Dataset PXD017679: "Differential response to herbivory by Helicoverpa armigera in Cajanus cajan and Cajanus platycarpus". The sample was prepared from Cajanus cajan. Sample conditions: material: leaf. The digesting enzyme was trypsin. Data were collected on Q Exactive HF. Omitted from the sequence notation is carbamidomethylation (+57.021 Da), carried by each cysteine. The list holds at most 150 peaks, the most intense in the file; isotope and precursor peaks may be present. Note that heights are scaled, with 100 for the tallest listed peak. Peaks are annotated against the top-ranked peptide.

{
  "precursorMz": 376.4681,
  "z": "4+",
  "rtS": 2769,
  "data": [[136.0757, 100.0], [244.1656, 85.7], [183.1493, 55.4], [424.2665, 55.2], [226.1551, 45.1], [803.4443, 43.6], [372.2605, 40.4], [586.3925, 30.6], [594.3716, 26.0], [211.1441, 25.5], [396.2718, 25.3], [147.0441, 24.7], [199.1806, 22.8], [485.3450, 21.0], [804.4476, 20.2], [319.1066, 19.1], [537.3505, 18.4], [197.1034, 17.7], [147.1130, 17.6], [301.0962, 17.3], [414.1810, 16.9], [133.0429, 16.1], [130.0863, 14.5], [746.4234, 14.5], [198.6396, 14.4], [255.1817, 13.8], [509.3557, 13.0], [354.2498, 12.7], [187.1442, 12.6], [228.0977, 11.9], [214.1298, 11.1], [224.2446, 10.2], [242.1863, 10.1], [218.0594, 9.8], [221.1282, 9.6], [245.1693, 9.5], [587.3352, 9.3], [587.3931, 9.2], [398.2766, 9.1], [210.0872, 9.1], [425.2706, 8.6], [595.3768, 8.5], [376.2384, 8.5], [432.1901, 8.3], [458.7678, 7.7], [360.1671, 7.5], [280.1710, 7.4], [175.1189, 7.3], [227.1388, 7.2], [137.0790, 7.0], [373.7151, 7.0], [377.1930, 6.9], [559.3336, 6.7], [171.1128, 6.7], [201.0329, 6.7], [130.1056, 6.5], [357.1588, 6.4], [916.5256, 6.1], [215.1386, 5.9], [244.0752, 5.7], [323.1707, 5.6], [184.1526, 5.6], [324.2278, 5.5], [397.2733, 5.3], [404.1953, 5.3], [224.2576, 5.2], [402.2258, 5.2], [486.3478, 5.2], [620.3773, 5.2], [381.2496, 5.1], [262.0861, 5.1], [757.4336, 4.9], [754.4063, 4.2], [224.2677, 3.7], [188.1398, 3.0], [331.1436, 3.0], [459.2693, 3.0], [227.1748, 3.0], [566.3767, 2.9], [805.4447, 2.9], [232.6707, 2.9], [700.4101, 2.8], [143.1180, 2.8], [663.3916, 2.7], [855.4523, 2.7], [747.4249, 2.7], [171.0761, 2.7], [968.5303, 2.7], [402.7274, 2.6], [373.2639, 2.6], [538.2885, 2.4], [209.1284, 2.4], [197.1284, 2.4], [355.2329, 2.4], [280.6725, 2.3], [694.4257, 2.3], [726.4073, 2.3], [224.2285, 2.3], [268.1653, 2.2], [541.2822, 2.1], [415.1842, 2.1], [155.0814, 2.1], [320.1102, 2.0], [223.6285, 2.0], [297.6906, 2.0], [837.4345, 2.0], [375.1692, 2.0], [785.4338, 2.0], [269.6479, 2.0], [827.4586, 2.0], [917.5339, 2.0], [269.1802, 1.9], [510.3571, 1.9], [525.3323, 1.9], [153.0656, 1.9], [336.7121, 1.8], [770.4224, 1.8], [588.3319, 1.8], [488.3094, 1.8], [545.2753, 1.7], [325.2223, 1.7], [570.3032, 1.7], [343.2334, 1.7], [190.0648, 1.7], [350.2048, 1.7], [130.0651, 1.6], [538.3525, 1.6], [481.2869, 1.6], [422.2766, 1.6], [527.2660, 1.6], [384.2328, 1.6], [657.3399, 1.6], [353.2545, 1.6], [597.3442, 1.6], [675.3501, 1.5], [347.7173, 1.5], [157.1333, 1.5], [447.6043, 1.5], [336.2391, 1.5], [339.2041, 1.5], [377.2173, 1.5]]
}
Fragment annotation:
ion	m/z
y1 +K	147.1130
y2 +P	244.1656
y3 +K	372.2605
y4 +I	485.3450
y5 +T	586.3925
y6 +C	746.4234
y6 2+	373.7151
y7 +G	803.4443
y7 2+	402.2258
y8 +L	916.5256
y8 2+	458.7678
b5	587.3352
b6 +L	700.4101
b7 +G	757.4336
y1-NH3	130.0863
y2-H2O	226.1551
y2-NH3	227.1388
y3-H2O	354.2498
y3-NH3	355.2329
y7-H2O	785.4338
b3-NH3	360.1671
b5-NH3	570.3032
a5	559.3336
internal GCT-H2O	301.0962
internal GCT	319.1066
internal PLL	324.2278
internal TIK-H2O	325.2223
internal LGC	331.1436
internal TIK	343.2334
internal CTI-H2O	357.1588
internal CTI	375.1692
internal PLLG	381.2496
internal GRPL	424.2665
internal LGCT	432.1901
internal PLLGC	541.2822
imm. C(cam)	133.0429
imm. Y	136.0757
imm. Y iso1	137.0790
y2 iso1	245.1693
internal GCT iso1	320.1102
y3 iso1	373.2639
y7 2+ iso1	402.7274
internal GRPL iso1	425.2706
y8 2+ iso1	459.2693
y4 iso1	486.3478
y5 iso1	587.3931
y6 iso1	747.4249
y7 iso1	804.4476
y7 iso2	805.4447
y8 iso1	917.5339
Candidate: YGRPLLGCTIKPK (0.99)
Modifications: only the fixed ones; Formula: C68H115N19O17S; Mass error: -0.4 ppm; Bonds covered: 8 of 12; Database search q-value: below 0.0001; Precursor neutral mass: 1501.843 Da; Stretches of unproven order: Y1-L5